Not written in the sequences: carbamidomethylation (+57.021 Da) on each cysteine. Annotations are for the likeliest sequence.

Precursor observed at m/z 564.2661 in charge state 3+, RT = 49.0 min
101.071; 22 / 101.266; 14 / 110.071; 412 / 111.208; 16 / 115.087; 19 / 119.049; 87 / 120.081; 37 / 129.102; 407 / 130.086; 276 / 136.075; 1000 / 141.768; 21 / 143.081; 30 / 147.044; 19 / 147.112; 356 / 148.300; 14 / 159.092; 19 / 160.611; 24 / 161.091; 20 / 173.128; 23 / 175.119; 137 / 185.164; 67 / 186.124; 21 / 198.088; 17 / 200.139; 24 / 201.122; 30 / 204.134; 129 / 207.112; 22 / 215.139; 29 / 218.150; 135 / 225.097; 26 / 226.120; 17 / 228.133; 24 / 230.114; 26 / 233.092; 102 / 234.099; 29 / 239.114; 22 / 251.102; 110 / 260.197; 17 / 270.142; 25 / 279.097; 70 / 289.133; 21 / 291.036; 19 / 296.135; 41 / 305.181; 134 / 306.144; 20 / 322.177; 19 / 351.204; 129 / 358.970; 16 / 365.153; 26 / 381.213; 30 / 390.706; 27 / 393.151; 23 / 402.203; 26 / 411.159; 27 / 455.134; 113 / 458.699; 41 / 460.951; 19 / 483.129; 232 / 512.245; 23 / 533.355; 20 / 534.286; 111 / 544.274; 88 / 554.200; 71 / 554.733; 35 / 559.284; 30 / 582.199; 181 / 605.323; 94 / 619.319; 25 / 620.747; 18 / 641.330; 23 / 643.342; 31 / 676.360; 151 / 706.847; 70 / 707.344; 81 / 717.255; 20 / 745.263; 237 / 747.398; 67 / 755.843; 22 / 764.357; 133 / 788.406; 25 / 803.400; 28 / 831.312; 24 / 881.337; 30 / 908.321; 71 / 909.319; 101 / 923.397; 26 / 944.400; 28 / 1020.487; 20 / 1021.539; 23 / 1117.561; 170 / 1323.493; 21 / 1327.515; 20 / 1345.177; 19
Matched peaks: Y immonium at 136.075; H immonium at 110.071; y1-H2O at 129.102; y1 at 147.112; y1-NH3 at 130.086; y11 at 1117.561; y7 at 676.360; y3 at 305.181; y15(2+) at 764.357; y2 at 204.134; y5 at 534.286; a2 at 251.102; y6 at 605.323; y14(2+) iso1 at 707.344; y14(2+) at 706.847; b2 at 279.097; y8 at 747.398; GTH internal at 296.135; y11(2+) at 559.284; AA internal at 143.081; b8 at 944.400; DGTH internal at 411.159; TQ internal at 230.114; b7 at 831.312; TH internal at 239.114; Q immonium at 101.071; y15-NH3(2+) at 755.843; y2-H2O at 186.124; AA-CO internal at 115.087
Best candidate: YDGTHPCLAAATQTGK (confidence 99%)
Chemical formula: C71H111N21O25S | Mass error: -0.9 ppm | Intensity explained: 58%

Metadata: The sample originates from Homo sapiens. Cleaved with trypsin. Fragmented by HCD.